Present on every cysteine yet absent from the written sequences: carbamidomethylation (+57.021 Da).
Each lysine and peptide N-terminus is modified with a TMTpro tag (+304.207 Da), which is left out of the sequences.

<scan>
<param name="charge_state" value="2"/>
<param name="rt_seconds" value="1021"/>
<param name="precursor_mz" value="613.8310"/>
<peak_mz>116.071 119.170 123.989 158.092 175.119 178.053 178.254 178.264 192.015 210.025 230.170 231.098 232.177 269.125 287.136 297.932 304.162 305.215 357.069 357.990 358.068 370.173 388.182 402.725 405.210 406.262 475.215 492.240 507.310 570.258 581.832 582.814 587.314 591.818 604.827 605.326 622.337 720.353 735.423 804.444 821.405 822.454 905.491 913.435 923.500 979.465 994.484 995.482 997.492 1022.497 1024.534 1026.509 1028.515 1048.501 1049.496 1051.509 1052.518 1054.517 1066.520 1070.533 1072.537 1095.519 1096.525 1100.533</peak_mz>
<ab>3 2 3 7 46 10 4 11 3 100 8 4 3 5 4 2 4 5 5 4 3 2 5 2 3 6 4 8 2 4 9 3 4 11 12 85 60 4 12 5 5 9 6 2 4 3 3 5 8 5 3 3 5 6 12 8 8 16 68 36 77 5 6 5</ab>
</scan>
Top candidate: TTDISTER (confident, 99%)
Molecular formula: C44[13C]7H88N12[15N]2O20
Calculated monoisotopic mass: 1225.6475 Da
Intensity explained: 38%
Order not shown by the fragments: none
Assigned peaks:
ion	m/z
y1-17	158.092
y1	175.119
y2-17	287.136
y2	304.162
tag ion	305.215
y3-17	388.182
y3	405.210
b1	406.262
y4-17	475.215
y4	492.240
b2	507.310
y5-18	587.314
p-18^2	604.827
y5	605.326
b3	622.337
y6	720.353
b4	735.423
b5-18	804.444
y7	821.405
b5	822.454
b6-18	905.491
b6	923.500

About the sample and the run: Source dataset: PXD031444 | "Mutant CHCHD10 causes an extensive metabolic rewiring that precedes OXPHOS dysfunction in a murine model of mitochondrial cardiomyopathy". Organism: Mus musculus. Sample details: material: heart. Digestion protease: trypsin. The measurements used Orbitrap Fusion Lumos as the mass spectrometer and HCD for fragmentation.